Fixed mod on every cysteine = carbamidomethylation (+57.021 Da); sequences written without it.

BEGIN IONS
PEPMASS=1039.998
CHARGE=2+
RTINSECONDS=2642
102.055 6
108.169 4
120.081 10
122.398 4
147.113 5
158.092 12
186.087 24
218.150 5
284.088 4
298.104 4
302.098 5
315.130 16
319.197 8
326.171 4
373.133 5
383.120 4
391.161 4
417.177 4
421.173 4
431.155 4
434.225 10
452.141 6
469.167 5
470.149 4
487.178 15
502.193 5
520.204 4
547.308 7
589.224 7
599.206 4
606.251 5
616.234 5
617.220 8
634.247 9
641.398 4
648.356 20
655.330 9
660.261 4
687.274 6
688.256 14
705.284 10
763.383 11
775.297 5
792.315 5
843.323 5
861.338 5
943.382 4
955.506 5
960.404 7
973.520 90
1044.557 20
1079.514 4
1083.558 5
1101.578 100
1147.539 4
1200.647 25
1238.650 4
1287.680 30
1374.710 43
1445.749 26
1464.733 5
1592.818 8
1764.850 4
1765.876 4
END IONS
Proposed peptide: NAEGDFASSVGAPLDTLDTAK
ID confidence: confident
Next best: none close
Formula: C88H139N23O35
Calculated mass: 2077.9804 Da
Matched intensity: 88%
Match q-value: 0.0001
From protein: Branched-chain amino acid ABC transporter substrate-binding protein (C0Q91_25565, A0A2A2UM29)
Location: 290-310
Protein's organism: Streptomyces albidoflavus
Observed mass: 2077.981 Da
Order not fixed by the main ion series: N1-A2, G4-D5, P13-L14
Explained peaks: {"y11": 1101.578, "y9": 973.520, "y14": 1374.710, "y13": 1287.680, "y15": 1445.749, "y12": 1200.647, "b2": 186.087, "y6": 648.356, "y10": 1044.557, "b3": 315.130, "b5": 487.178, "b7-NH3": 688.256, "a2": 158.092, "y7": 763.383, "F immonium": 120.081, "y4": 434.225, "b7": 705.284, "b6": 634.247, "internal PLDTLD": 655.330, "y3": 319.197, "b6-NH3": 617.220, "y16": 1592.818, "b10-H2O": 960.404, "y5": 547.308, "E immonium": 102.055, "b7-H2O": 687.274, "a6": 606.251, "y9-H2O": 955.506, "b6-H2O": 616.234, "b8": 792.315, "y11-H2O": 1083.558, "internal EGD": 302.098, "y2": 218.150, "y1": 147.113, "b5-H2O": 469.167, "b9-H2O": 861.338, "internal AEGD": 373.133, "b5-NH3": 470.149, "internal EGD-H2O": 284.088, "internal PLD": 326.171, "internal GDFA": 391.161, "b3-NH3": 298.104, "y18": 1764.850, "internal DFAS": 421.173}

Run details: Proteolytic enzyme: trypsin. Instrument: Orbitrap Exploris 480; fragmentation: HCD.